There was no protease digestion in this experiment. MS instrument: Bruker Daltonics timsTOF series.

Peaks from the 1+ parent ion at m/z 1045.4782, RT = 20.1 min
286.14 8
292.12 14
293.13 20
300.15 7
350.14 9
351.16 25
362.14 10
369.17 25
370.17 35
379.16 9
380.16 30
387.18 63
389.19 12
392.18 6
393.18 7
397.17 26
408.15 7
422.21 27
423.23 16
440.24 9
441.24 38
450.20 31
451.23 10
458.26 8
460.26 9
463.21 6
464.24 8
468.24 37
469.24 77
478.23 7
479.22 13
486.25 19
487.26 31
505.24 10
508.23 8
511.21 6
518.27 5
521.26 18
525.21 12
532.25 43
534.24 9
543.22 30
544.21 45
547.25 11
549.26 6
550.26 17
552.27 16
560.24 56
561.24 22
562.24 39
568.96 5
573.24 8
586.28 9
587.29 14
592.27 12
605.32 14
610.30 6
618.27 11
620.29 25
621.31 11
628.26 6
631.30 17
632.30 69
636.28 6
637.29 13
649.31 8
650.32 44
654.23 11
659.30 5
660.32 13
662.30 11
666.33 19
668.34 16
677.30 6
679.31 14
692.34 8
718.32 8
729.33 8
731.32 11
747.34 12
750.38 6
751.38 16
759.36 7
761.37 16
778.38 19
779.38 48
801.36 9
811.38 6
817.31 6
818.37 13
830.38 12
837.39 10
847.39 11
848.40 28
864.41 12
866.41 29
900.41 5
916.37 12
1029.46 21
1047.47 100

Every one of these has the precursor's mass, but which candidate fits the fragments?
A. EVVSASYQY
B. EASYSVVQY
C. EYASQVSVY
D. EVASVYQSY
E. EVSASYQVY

D, EVASVYQSY. Looking at matched b and y ions, we get 4 for A, 2 for B, 1 for C, 8 for D and 4 for E.

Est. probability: 99%
Matched peaks:
b3: 300.15
b4-H2O: 369.17
y3-H2O: 379.16
b4: 387.18
y3: 397.17
a5: 458.26
b5-H2O: 468.24
b5: 486.25
y4-NH3: 543.22
y4: 560.24
y4 isotope: 561.24
a6: 621.31
b6-H2O: 631.30
b6: 649.31
y5: 659.30
b7-H2O: 759.36
b8-NH3: 847.39
b8: 864.41